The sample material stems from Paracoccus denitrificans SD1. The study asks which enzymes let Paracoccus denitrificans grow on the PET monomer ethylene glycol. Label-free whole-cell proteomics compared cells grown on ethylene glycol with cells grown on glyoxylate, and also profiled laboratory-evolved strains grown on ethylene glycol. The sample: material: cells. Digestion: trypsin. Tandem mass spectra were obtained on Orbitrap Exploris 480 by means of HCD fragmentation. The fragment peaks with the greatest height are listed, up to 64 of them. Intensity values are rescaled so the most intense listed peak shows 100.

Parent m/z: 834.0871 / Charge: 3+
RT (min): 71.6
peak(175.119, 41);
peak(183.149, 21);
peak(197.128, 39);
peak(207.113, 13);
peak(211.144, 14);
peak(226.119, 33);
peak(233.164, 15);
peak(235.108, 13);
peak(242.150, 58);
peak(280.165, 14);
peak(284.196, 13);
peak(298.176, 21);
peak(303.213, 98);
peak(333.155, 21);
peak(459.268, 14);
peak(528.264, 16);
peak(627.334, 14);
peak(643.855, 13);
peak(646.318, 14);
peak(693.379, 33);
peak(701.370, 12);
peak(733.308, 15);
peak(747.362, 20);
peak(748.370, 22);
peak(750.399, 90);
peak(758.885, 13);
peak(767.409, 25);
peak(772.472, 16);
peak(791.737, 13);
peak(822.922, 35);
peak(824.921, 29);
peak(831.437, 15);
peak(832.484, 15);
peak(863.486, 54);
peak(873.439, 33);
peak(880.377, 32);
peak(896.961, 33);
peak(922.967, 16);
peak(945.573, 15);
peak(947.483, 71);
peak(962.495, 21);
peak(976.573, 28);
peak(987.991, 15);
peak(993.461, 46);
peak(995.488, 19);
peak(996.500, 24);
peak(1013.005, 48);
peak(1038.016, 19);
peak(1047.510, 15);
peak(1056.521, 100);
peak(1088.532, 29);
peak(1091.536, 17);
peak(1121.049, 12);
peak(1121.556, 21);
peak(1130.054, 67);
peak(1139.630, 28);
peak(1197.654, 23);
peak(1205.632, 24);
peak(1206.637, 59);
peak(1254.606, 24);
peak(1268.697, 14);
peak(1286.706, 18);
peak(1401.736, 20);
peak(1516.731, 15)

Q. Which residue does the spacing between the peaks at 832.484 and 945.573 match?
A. Spacing 113.089 -> leucine or isoleucine (L/I), residue mass 113.084.

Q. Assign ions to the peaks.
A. y1 (175.119) | y2 (303.213) | y7 (832.484) | y8 (945.573) | y10 (1197.654) | y11 (1268.697) | y14++ (767.409) | y15++ (831.437) | y16++ (896.961) | y17++ (947.483) | y18++ (1013.005) | y19++ (1056.521) | y20++ (1130.054) | b3 (242.150) | y15-NH3++ (822.922) | y19-H2O++ (1047.510) | y20-H2O++ (1121.049) | y20-H2O++ isotope (1121.556)

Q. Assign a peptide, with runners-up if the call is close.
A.
#1 GAIFSMTMQGAHAHDISTILDKR, probability 0.99

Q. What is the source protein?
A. Cysteine desulfurase (Pden_3970, A1B942), residues 329 to 351.